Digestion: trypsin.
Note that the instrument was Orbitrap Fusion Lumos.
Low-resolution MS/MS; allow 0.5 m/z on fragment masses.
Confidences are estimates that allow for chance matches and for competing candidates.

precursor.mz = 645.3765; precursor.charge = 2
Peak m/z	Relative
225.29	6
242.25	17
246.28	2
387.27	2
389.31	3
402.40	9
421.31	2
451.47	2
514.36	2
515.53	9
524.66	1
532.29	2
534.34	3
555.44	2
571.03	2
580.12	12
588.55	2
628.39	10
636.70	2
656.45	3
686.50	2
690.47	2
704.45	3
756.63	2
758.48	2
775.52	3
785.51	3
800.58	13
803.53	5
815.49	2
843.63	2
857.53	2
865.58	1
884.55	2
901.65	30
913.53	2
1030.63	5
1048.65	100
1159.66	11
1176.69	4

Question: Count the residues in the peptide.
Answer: 11 residues in total.

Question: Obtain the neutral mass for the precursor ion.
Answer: First m/z − 1.00728, then × 2: 1288.738 Da.

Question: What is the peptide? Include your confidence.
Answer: LQFTD(cam)ILGVVK, strong, 90%

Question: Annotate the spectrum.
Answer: 225.29 is b2-NH3 | 242.25 is b2 | 246.28 is y2 | 389.31 is b3 | 402.40 is y4 | 515.53 is y5 | 580.12 is y10-H2O^2 | 628.39 is y6 | 636.70 is precursor-H2O^2 | 758.48 is b6-NH3 | 775.52 is b6 | 800.58 is y7 | 901.65 is y8 | 1030.63 is y9-H2O | 1048.65 is y9 | 1159.66 is y10-NH3 | 1176.69 is y10

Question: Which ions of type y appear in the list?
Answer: y2, y4, y5, y6, y7, y8, y9 and y10.